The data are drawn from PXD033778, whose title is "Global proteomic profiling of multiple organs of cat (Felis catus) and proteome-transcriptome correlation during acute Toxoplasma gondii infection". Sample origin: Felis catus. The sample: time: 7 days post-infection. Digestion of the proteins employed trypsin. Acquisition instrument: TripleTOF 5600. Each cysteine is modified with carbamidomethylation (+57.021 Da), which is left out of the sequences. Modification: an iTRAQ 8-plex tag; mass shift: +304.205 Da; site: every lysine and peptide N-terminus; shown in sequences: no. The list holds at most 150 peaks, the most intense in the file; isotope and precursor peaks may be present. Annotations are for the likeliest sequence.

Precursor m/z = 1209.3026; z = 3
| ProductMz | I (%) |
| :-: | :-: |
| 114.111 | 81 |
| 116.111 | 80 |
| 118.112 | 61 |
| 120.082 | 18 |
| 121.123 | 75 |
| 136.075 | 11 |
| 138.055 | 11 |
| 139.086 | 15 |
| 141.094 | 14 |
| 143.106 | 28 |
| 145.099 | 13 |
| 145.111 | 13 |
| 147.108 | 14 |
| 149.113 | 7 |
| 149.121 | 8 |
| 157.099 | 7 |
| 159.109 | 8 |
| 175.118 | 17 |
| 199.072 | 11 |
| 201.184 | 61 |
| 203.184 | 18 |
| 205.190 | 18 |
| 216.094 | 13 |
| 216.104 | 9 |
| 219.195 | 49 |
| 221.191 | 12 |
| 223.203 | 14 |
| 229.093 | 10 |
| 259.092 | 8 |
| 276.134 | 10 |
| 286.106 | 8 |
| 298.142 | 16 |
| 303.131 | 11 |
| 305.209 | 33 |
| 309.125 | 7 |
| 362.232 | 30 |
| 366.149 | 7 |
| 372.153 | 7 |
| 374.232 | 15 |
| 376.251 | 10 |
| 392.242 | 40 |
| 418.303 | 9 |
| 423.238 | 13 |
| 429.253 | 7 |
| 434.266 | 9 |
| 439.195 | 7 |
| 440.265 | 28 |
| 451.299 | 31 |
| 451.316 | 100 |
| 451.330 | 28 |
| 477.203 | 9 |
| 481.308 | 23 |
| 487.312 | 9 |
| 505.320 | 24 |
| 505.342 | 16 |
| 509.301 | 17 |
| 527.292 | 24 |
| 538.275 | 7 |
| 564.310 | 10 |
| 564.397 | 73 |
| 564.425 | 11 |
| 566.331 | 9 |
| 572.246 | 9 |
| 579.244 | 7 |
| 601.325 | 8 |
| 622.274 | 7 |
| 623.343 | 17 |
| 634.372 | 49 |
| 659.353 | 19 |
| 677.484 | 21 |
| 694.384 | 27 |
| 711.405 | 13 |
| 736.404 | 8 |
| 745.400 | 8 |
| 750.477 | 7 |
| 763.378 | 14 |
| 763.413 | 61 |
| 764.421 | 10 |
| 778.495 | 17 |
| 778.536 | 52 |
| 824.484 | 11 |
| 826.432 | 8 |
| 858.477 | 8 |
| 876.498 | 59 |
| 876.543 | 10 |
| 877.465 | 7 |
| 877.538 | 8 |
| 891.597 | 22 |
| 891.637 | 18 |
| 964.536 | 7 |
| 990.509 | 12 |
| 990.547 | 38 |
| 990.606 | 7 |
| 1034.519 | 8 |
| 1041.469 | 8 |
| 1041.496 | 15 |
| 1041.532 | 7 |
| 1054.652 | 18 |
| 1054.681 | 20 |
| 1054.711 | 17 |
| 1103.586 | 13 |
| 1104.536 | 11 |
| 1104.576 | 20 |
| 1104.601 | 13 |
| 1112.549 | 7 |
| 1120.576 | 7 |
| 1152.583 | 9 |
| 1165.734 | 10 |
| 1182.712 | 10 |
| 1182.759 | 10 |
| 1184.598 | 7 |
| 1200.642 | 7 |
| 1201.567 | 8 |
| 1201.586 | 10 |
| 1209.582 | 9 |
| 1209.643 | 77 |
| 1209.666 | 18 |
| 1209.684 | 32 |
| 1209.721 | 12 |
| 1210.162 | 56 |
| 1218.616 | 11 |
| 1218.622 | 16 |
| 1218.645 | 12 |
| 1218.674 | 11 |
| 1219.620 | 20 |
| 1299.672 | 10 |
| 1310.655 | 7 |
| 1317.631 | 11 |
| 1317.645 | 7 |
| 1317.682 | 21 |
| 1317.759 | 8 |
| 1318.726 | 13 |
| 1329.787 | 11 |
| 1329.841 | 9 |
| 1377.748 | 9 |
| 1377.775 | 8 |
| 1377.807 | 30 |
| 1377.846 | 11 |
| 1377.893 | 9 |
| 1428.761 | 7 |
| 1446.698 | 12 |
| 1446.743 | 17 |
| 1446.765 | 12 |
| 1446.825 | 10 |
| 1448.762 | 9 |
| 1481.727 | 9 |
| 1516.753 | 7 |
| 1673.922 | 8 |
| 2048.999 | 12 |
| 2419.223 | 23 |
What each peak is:
reporter: 114.111
reporter: 116.111
reporter: 118.112
reporter: 121.123
Y immonium: 136.075
int. SQS: 303.131
intact tag: 305.209
b1: 392.242
int. FQY: 439.195
y1: 451.316
b2-H2O: 487.312
b2: 505.320
y2: 564.397
b3: 634.372
y3: 677.484
b4-H2O: 745.400
b4: 763.413
b4 iso1: 764.421
y4: 778.536
b5-H2O: 858.477
b5: 876.498
b6: 990.547
y6: 1054.681
b7: 1104.576
y7-NH3: 1165.734
y7: 1182.759
b8-NH3: 1201.586
b8: 1218.622
b8 iso1: 1219.620
b9-H2O: 1299.672
b9: 1317.682
y8: 1329.787
b10: 1446.743
b11-NH3: 1516.753
y12-H2O: 1673.922
First choice: SIEELNNNVESVSQSSSSTFQYITLLK
Assignment confidence: confident
Mods: only the fixed ones
Elemental formula: C144[13C]14H257N39[15N]2O55
Calculated mass: 3624.8984 Da
Precursor error: -3.4 ppm
Backbone bonds with an ion: 17 of 26
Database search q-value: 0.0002
Taxon: Felis catus
Measured neutral mass: 3624.886 Da
Order not fixed by the main ion series: S11-T19, Y22-I23